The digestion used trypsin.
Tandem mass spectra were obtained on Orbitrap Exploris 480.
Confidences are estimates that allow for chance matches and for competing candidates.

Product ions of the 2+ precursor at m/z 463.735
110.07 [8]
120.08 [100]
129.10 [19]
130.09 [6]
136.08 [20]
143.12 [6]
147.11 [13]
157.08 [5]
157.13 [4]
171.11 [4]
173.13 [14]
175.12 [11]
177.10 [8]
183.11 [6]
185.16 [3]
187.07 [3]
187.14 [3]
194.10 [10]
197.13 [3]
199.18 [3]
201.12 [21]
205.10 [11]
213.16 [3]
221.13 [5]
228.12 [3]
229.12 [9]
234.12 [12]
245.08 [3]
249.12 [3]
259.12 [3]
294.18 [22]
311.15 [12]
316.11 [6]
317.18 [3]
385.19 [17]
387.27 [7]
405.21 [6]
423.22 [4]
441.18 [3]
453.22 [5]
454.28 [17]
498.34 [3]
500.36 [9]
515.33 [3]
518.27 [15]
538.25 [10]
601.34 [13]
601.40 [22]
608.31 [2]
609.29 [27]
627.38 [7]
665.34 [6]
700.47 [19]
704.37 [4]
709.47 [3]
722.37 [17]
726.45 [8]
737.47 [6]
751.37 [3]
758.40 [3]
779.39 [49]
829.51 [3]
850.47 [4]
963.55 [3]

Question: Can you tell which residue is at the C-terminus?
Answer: K, lysine.

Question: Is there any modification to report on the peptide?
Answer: No, there is none to report.

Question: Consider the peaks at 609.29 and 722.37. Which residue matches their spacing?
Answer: The distance between the peaks is 113.08, which fits the residue mass of leucine or isoleucine (L/I), 113.08.

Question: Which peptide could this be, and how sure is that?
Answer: FGLADEFK
Confidence: 0.99
Could also be: none in contention

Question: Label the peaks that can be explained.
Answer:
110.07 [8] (?)
120.08 [100] (F immonium)
129.10 [19] (y1-H2O)
130.09 [6] (y1-NH3)
136.08 [20] (?)
143.12 [6] (GL-CO internal)
147.11 [13] (y1)
157.08 [5] (?)
157.13 [4] (?)
171.11 [4] (GL internal)
173.13 [14] (?)
175.12 [11] (?)
177.10 [8] (a2)
183.11 [6] (?)
185.16 [3] (?)
187.07 [3] (AD internal)
187.14 [3] (?)
194.10 [10] (?)
197.13 [3] (?)
199.18 [3] (?)
201.12 [21] (?)
205.10 [11] (b2)
213.16 [3] (?)
221.13 [5] (?)
228.12 [3] (?)
229.12 [9] (?)
234.12 [12] (?)
245.08 [3] (DE internal)
249.12 [3] (?)
259.12 [3] (?)
294.18 [22] (y2)
311.15 [12] (?)
316.11 [6] (ADE internal)
317.18 [3] (?)
385.19 [17] (?)
387.27 [7] (?)
405.21 [6] (y3-H2O)
423.22 [4] (y3)
441.18 [3] (?)
453.22 [5] (?)
454.28 [17] (?)
498.34 [3] (?)
500.36 [9] (?)
515.33 [3] (?)
518.27 [15] (?)
538.25 [10] (y4)
601.34 [13] (?)
601.40 [22] (?)
608.31 [2] (?)
609.29 [27] (y5)
627.38 [7] (?)
665.34 [6] (?)
700.47 [19] (?)
704.37 [4] (y6-H2O)
709.47 [3] (?)
722.37 [17] (y6)
726.45 [8] (?)
737.47 [6] (?)
751.37 [3] (?)
758.40 [3] (?)
779.39 [49] (y7)
829.51 [3] (?)
850.47 [4] (?)
963.55 [3] (?)

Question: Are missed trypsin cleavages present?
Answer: Zero missed sites.